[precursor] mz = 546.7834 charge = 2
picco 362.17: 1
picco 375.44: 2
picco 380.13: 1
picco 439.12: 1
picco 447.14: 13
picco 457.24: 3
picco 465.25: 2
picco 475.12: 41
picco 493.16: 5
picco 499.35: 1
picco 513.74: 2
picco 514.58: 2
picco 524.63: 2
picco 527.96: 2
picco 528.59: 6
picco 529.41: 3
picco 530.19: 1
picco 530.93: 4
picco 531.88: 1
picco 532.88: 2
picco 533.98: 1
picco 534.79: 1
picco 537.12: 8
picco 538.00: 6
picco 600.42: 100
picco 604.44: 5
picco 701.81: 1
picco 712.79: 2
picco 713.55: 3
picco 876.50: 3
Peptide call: ESYIPEVQK
Posterior probability: 90%
Mods: none
Matched intensity: 67%
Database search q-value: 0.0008
Protein's organism: Bacteroides thetaiotaomicron
Measured neutral mass: 1091.552 Da
Fragment annotation: 475.12 is b4-H2O, 493.16 is b4, 600.42 is y5, 713.55 is y6, 876.50 is y7

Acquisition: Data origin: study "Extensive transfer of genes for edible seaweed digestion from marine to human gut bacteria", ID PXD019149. Taxonomy: Bacteroides thetaiotaomicron. Proteolysis was carried out with trypsin. Acquired on LTQ Orbitrap Classic with CID. The fragment scans are low resolution (about ±0.5 m/z).